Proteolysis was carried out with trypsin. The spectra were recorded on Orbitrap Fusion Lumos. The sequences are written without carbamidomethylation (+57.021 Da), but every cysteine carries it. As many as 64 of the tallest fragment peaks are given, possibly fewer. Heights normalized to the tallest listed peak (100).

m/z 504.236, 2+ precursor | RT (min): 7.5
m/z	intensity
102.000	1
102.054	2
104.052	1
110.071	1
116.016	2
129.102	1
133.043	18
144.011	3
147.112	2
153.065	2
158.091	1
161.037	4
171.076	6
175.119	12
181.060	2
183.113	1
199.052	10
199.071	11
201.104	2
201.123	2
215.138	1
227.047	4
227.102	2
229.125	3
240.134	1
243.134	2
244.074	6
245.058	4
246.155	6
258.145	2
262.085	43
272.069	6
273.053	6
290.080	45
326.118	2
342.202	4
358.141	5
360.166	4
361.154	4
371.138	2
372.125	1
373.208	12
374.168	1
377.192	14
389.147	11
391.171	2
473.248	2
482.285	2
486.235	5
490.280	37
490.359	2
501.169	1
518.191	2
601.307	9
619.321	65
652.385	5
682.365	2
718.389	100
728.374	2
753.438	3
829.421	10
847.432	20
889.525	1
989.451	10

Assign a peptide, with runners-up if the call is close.
CEVELMAR (99%)

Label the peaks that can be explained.
102.054,imm(E)
104.052,imm(M)
133.043,a1
158.091,y1-NH3
175.119,y1
215.138,int. EL-CO
243.134,int. EL
246.155,y2
262.085,a2
272.069,b2-H2O
290.080,b2
342.202,int. VEL
360.166,y3-NH3
361.154,a3
371.138,b3-H2O
377.192,y3
389.147,b3
473.248,y4-NH3
490.280,y4
518.191,b4
601.307,y5-H2O
619.321,y5
718.389,y6
829.421,y7-H2O
847.432,y7

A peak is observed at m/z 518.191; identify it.
The signal at m/z 518.191 is annotated b4: the first 4 residues (CEVE), charge 1+.

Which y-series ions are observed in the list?
y1, y2, y3, y4, y5, y6 and y7.